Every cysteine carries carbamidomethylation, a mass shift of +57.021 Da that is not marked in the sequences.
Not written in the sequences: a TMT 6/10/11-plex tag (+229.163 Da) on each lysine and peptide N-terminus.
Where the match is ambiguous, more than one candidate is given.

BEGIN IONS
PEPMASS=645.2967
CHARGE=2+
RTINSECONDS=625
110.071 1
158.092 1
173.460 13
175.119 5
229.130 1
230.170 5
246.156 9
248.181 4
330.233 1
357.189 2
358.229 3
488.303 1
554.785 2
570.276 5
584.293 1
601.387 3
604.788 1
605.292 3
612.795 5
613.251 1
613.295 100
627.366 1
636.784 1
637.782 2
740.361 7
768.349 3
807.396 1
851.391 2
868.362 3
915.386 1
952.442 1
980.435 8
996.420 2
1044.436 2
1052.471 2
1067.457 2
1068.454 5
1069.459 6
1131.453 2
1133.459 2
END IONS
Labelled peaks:
precursor-CH4SO(2+): 613.295
y2: 246.156
b6-CH4SO: 980.435
a4: 740.361
intact tag: 230.170
y1: 175.119
b3: 605.292
b1: 358.229
y7-CH4SO: 868.362
b4: 768.349
b5-CH4SO: 851.391
b6: 1044.436
y3-H2O: 357.189
precursor-NH3(2+): 636.784
y1-NH3: 158.092
y2-NH3: 229.130
a1: 330.233
b5: 915.386
Possible peptides:
1. QSCYM[+15.9949]EAR (near certain)
Chemical formula: C49[13C]4H85N14[15N]O18S2
Monoisotopic mass: 1288.5743 Da
Matched intensity: 71%
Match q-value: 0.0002
Protein's organism: Homo sapiens
Residues the ladder does not order: S2-C3

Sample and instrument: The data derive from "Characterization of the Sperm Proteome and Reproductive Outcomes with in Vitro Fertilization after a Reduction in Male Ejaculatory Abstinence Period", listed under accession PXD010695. The sample derives from Homo sapiens. Sample conditions: material: sperm from semen; clinical group: normal. enzyme=trypsin. Peptides were fragmented with HCD and the spectra were recorded on Orbitrap Fusion.